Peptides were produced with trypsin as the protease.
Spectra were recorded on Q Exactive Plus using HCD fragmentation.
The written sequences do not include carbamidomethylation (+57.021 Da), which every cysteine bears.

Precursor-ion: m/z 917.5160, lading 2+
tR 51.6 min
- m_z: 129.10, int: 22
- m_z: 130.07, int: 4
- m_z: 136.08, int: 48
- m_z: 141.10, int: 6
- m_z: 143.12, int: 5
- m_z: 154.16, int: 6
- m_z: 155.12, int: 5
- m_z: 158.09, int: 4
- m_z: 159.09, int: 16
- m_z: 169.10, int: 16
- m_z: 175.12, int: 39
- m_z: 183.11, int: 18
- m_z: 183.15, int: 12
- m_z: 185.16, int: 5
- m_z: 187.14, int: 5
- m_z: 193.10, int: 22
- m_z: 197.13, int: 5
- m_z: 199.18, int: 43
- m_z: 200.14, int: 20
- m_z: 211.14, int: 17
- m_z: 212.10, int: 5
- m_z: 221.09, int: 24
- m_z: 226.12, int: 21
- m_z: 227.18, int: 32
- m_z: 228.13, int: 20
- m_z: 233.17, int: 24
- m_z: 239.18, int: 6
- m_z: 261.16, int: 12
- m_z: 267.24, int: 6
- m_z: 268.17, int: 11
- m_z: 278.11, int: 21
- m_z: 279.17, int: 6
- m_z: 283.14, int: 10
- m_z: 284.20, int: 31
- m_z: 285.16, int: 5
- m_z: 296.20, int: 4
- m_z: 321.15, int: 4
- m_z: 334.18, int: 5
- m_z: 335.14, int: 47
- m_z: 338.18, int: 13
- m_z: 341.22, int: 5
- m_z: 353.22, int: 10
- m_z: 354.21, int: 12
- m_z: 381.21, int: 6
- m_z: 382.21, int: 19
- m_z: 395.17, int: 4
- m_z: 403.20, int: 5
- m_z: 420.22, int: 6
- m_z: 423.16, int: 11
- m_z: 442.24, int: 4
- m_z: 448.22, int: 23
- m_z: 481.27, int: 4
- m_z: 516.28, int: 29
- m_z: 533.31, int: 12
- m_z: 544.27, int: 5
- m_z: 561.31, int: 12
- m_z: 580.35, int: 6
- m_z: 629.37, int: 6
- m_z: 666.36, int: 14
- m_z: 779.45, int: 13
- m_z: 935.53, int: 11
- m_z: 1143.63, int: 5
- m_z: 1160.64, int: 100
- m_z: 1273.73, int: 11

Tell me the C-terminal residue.
Arginine, i.e. R.

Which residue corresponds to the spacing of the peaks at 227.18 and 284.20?
Here the gap is 57.02, a match for glycine (G) with its residue mass of 57.02.

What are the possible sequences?
ILGYNLPQGVISQLYR
Reliability: confident

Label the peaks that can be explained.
{"y1 +R": 175.12, "y2 +Y": 338.18, "y5 +SQL": 666.36, "y6 +I": 779.45, "y8 +GV": 935.53, "y10 +PQ": 1160.64, "y11 +L": 1273.73, "b2 +IL": 227.18, "b3 +G": 284.20, "b5 +YN": 561.31, "y1-NH3": 158.09, "y2-NH3": 321.15, "y10-NH3": 1143.63, "b5-NH3": 544.27, "a2": 199.18, "a5": 533.31, "internal-LP-CO": 183.15, "internal-GY-CO": 193.10, "internal-NL-CO": 200.14, "internal-LP": 211.14, "internal-GY": 221.09, "internal-PQ": 226.12, "internal-NL": 228.13, "internal-YN": 278.11, "internal-PQG": 283.14, "internal-QGV": 285.16, "internal-LGY": 334.18, "internal-GYN": 335.14, "internal-PQGV": 382.21, "internal-LGYN": 448.22, "Imm-Y": 136.08}

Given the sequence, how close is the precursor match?
The m/z should be 917.5147 in theory, so the error is +1.4 ppm.

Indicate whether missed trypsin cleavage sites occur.
The peptide contains none.

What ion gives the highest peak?
You are looking at y10 at m/z 1160.64, which corresponds to the last 10 residues (PQGVISQLYR), charge 1+.

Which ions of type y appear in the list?
y1, y2, y5, y6, y8, y10 and y11.